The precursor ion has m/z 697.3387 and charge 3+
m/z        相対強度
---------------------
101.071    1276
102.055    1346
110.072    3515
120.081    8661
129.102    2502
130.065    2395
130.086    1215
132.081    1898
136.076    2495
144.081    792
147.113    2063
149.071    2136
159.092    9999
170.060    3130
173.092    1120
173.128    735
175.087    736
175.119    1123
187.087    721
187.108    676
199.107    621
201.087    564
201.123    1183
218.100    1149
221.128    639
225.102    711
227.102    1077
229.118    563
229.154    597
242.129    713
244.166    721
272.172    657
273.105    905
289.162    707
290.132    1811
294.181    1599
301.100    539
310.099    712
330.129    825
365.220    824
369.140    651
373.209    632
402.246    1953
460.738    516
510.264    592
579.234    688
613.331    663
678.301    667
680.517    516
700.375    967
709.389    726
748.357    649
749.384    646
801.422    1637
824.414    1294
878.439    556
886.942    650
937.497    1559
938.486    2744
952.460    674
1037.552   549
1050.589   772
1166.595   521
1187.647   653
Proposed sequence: WMEEQAQHLIDATTAAFK - almost certain
Molecular formula: C93H140N24O29S
Matched intensity: 52%
Backbone bonds with an ion: 10 of 17
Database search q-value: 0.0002
Source protein: U1 small nuclear ribonucleoprotein C (snRNP-U1-C, Q9VE17)
Residues: 41-58
Protein's organism: Drosophila melanogaster
Neutral mass: 2088.994 Da
Labelled peaks:
* 147.113 = y1
* 294.181 = y2
* 365.220 = y3
* 709.389 = y7
* 824.414 = y8
* 937.497 = y9
* 1050.589 = y10
* 1187.647 = y11
* 886.942 = y16 2+
* 952.460 = y17 2+
* 129.102 = y1-H2O
* 130.086 = y1-NH3
* 460.738 = y9-NH3 2+
* 749.384 = y14-NH3 2+
* 878.439 = y16-NH3 2+
* 290.132 = a2
* 173.092 = int(AT)
* 201.123 = int(ID-CO)
* 229.118 = int(ID)
* 101.071 = Imm-Q
* 102.055 = Imm-E
* 110.072 = Imm-H
* 120.081 = Imm-F
* 159.092 = Imm-W

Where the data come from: The sample material stems from Drosophila melanogaster. Proteolysis: trypsin. The mass spectrometer used was Q Exactive, with HCD as the fragmentation method.